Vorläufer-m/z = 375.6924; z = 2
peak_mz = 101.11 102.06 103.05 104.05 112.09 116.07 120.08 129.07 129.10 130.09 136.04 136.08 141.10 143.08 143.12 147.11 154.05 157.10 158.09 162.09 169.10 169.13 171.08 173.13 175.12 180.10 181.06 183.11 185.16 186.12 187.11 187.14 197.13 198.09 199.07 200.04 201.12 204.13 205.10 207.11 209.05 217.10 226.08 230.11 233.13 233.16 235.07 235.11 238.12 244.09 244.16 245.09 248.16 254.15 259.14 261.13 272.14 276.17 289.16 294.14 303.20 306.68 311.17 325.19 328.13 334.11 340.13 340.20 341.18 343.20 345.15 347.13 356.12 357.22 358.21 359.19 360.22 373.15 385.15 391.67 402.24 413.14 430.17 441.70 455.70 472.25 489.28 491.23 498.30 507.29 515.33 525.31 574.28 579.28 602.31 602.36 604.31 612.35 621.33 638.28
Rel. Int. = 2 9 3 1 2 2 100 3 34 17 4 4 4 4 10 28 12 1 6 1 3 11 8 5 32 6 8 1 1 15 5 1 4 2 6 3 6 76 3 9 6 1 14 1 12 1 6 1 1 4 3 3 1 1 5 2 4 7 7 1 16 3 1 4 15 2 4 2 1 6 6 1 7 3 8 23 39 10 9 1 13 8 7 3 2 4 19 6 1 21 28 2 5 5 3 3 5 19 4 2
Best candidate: ENFGVGK
Confidence: 99%
Modifications: none; Matched intensity: 48%; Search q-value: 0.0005; Protein's organism: Vibrio cholerae; Observed mass: 749.370 Da; Order not shown by the fragments: none
Peak identities: imm. K 101.11 | a1 102.06 | imm. F 120.08 | y1-H2O 129.10 | y1-NH3 130.09 | y1 147.11 | GV internal 157.10 | y2-H2O 186.12 | y2-NH3 187.11 | y2 204.13 | FG internal 205.10 | b2-H2O 226.08 | b2 244.09 | y5^2 254.15 | y3 303.20 | y6^2 311.17 | y4 360.22 | b3-H2O 373.15 | b4-H2O 430.17 | y5 507.29 | y6-NH3 604.31 | y6 621.33

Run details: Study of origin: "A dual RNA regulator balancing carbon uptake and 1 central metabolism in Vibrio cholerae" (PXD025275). The biological source of the sample is Vibrio cholerae O1 biovar El Tor str. N16961. Experimental condition: material: cell lysate immunoprecipitate; genotype: wild type with SPA-tagged vcdP over-expression plasmid; treatment: anti-FLAG pull-down; medium: LB; time: mid-log phase. Digestion of the proteins employed trypsin. Instrument used: Q Exactive Plus. Fragmentation used: HCD.